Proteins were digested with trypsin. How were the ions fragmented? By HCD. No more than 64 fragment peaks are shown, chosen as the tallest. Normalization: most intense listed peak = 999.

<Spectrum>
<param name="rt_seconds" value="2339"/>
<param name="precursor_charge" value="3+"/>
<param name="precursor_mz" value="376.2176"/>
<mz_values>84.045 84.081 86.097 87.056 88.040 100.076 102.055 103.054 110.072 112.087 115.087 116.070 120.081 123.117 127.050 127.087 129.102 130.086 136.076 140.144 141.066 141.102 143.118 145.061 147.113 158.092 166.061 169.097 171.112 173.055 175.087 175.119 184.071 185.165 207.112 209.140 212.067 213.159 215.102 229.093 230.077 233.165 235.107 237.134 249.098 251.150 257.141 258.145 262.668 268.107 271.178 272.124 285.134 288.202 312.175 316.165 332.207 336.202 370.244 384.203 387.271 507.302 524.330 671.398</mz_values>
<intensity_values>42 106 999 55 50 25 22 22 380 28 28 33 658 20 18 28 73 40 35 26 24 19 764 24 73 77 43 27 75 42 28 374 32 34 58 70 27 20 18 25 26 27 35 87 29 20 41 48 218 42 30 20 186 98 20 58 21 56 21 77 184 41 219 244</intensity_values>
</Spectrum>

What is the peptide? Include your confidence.
AVDGIFHVLR
Estimated confidence: secure

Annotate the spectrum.
y1 175.119
y2 288.202
y3 387.271
y4 524.330
y4++ 262.668
y5 671.398
y5++ 336.202
b2 171.112
y1-NH3 158.092
y2-NH3 271.178
y3-NH3 370.244
y4-NH3 507.302
a2 143.118
a3 258.145
internal DG-CO 145.061
internal DG 173.055
internal VL-CO 185.165
internal HV-CO 209.140
internal VL 213.159
internal VD 215.102
internal HV 237.134
internal FH-CO 257.141
internal VDG 272.124
internal FH 285.134
internal FHV 384.203
L/I immonium 86.097
D immonium 88.040
H immonium 110.072
R-NH3 immonium 112.087
F immonium 120.081

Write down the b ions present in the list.
b2.